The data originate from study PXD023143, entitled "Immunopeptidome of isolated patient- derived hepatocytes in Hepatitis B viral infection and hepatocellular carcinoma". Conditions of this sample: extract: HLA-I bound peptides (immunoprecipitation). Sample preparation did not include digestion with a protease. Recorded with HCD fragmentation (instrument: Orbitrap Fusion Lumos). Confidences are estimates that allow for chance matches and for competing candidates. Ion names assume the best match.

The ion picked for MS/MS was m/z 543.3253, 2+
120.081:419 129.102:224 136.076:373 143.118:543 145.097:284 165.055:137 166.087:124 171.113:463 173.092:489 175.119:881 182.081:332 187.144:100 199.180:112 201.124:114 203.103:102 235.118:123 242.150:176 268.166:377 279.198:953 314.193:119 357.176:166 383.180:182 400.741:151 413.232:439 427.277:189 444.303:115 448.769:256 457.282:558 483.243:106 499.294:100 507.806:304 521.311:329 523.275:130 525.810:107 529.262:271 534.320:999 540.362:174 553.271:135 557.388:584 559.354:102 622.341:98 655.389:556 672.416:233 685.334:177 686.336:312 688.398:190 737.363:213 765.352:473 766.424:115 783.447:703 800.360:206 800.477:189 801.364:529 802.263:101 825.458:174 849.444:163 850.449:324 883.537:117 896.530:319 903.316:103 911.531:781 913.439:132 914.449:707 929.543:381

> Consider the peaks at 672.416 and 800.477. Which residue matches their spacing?
A difference of 128.061 is observed; it matches glutamine (Q), residue mass 128.059.

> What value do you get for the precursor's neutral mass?
The expression (m/z − 1.00728) × 2 evaluates to 1084.636 Da.

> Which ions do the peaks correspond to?
y1 at 175.119, y3 at 444.303, y4 at 557.388, y4++ at 279.198, y5 at 672.416, y6 at 800.477, y6++ at 400.741, y7++ at 457.282, y8++ at 507.806, b2 at 173.092, b5 at 529.262, b8 at 911.531, y2-NH3 at 314.193, y3-NH3 at 427.277, y4-NH3 at 540.362, y5-NH3 at 655.389, y6-NH3 at 783.447, y7-NH3 at 896.530, y7-NH3++ at 448.769, y8-NH3++ at 499.294, b3-H2O at 268.166, a2 at 145.097, a8 at 883.537, prec-H2O++ at 534.320, internal-LQ at 242.150, internal-LQD at 357.176

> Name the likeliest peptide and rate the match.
{"ATLQDIIRR": "confident"}

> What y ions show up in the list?
y1, y3, y4, y5, y6, y7 and y8.

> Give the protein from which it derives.
Glycogen phosphorylase, brain form (PYGB, P11216), residues 303 to 311; number of other genes with the same peptide: 3.

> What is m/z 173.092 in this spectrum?
m/z 173.092 is b2: the first 2 residues (AT), charge 1+.

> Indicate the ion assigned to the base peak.
The ion at m/z 534.320 is prec-H2O++, corresponding to the whole peptide after loss of water.